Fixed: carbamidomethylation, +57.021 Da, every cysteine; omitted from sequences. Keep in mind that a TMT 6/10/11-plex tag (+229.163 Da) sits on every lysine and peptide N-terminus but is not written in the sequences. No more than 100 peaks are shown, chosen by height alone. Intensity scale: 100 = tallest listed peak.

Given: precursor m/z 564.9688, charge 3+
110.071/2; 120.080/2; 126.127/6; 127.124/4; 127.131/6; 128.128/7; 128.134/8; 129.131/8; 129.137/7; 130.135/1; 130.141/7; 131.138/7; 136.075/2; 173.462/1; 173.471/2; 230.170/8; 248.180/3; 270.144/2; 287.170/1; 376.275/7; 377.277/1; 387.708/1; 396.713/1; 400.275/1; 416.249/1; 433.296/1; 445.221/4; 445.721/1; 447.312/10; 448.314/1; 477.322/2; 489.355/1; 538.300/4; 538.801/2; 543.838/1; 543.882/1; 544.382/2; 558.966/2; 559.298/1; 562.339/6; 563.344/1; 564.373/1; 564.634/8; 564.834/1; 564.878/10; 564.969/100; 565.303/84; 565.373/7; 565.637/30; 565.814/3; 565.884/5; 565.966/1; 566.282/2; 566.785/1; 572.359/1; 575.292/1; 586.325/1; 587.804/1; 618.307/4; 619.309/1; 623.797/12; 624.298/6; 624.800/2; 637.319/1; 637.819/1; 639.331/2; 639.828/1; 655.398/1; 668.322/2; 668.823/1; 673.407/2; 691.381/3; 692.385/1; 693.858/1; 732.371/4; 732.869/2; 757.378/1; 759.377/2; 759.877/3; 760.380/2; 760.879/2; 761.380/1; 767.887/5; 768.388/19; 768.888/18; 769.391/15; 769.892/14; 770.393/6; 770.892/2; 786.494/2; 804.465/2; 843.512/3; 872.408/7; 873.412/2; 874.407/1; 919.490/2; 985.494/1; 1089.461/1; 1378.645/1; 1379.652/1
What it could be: {"WSDRDLEDAK": 0.99}
Mods: only the fixed ones; Elemental formula: C68[13C]8H119N17[15N]2O24; Mass error: -2.3 ppm; Matched intensity: 67%; Backbone bonds with an ion: 8 of 9; Protein: Presequence protease, mitochondrial (CTHT_0066280, G0SGG8); Organism: Chaetomium thermophilum
Matched peaks: 126.13 tag reporter; 127.12 tag reporter; 127.13 tag reporter; 128.13 tag reporter; 128.13 tag reporter; 129.13 tag reporter; 129.14 tag reporter; 130.14 tag reporter; 130.14 tag reporter; 131.14 tag reporter; 230.17 tag ion; 376.28 y1; 377.28 y1 isotope; 387.71 b4 2+; 416.25 b1; 445.22 b5 2+; 445.72 b5 2+ isotope; 447.31 y2; 448.31 y2 isotope; 538.30 y7 2+; 538.80 y7 2+ isotope; 558.97 p-H2O 3+; 559.30 p-H2O 3+ isotope; 562.34 y3; 563.34 y3 isotope; 564.97 p 3+; 565.30 p 3+ isotope; 565.64 p 3+ 2nd isotope; 618.31 b3; 619.31 b3 isotope; 623.80 b8 2+; 624.30 b8 2+ isotope; 624.80 b8 2+ 2nd isotope; 639.33 y9 2+; 639.83 y9 2+ isotope; 691.38 y4; 692.39 y4 isotope; 757.38 b4-NH3; 804.47 y5; 872.41 b5-NH3; 873.41 b5-NH3 isotope; 919.49 y6; 985.49 b6-NH3

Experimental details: The sample is from Thermochaetoides thermophila. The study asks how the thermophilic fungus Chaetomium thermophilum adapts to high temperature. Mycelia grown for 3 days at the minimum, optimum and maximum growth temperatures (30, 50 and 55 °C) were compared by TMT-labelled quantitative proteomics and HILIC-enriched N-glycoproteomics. Conditions of this sample: strain: CGMCC 3.17990; material: mycelium; medium: CCM medium; time: 3 days growth; temperature: 30, 50 and 55 °C mixed in one TMT set; fraction: 6. The peptides result from digestion with trypsin. The mass spectrometer used was Q Exactive Plus, with HCD as the fragmentation method.